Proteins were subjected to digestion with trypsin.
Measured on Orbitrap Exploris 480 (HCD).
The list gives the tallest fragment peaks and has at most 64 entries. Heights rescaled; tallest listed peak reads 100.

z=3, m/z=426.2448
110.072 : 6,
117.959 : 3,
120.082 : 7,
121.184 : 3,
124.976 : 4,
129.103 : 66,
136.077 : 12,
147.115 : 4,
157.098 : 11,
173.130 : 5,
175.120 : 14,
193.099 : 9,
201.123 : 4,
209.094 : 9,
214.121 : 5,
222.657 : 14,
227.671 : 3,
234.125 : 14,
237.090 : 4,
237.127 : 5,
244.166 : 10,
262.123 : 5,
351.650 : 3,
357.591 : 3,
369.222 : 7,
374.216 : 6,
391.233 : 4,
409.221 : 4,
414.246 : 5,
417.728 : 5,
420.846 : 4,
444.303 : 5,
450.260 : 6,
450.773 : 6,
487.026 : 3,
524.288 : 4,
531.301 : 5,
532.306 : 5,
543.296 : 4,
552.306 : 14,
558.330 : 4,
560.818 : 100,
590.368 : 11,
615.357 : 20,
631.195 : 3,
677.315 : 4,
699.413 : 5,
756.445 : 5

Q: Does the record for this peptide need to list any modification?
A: No.

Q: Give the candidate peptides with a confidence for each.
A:
- GVGYNVKDLRR, probability 99%

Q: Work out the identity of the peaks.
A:
  175.12 y1
  444.30 y3
  222.66 y3++
  450.77 y7++
  532.31 y8++
  560.82 y9++
  374.22 y9+++
  157.10 b2
  214.12 b3
  552.31 y9-NH3++
  543.30 b10-NH3++
  129.10 a2
  136.08 imm. Y